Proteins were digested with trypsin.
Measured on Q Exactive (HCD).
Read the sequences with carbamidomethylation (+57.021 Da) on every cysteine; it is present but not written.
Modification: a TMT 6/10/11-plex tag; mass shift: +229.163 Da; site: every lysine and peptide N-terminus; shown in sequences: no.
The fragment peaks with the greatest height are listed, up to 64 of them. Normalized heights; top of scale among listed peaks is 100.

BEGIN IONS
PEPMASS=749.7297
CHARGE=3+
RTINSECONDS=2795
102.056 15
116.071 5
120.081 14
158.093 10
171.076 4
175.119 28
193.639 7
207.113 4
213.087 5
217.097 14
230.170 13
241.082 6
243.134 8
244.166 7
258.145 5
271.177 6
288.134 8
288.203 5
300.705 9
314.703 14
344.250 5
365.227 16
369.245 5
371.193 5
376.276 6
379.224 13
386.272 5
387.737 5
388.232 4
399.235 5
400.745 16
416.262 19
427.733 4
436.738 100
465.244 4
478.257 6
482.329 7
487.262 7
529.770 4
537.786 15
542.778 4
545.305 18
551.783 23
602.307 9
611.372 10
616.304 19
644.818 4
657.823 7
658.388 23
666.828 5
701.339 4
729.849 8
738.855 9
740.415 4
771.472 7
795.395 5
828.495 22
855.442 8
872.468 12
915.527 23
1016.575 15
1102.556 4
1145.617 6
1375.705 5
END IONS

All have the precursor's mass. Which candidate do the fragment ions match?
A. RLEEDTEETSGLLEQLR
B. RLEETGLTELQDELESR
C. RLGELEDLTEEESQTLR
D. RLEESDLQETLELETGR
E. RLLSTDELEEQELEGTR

The answer is RLEEDTEETSGLLEQLR, option A. The matched b and y ions number 24 for A, 8 for B, 4 for C, 5 for D and 5 for E.

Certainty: 0.99
Fragment annotation: {"102.056": "Imm-E", "158.093": "y1-NH3", "175.119": "y1", "193.639": "b1(2+)", "230.170": "cleaved tag", "243.134": "int LE", "258.145": "int SGL", "271.177": "y2-NH3", "288.203": "y2", "314.703": "b3(2+)", "371.193": "int LEQ", "379.224": "b4(2+)", "386.272": "b1", "399.235": "y3-NH3", "416.262": "y3", "427.733": "b5-H2O(2+)", "436.738": "b5(2+)", "478.257": "b6-H2O(2+)", "482.329": "b2-NH3", "487.262": "b6(2+)", "542.778": "b7-H2O(2+)", "545.305": "y4", "551.783": "b7(2+)", "611.372": "b3-NH3", "616.304": "b8(2+)", "657.823": "b9-H2O(2+)", "658.388": "y5", "666.828": "b9(2+)", "701.339": "b10-H2O(2+)", "729.849": "b11-H2O(2+)", "738.855": "b11(2+)", "740.415": "b4-NH3", "771.472": "y6", "795.395": "b12(2+)", "828.495": "y7", "855.442": "b5-NH3", "872.468": "b5", "915.527": "y8", "1016.575": "y9", "1102.556": "b7", "1145.617": "y10", "1375.705": "y12"}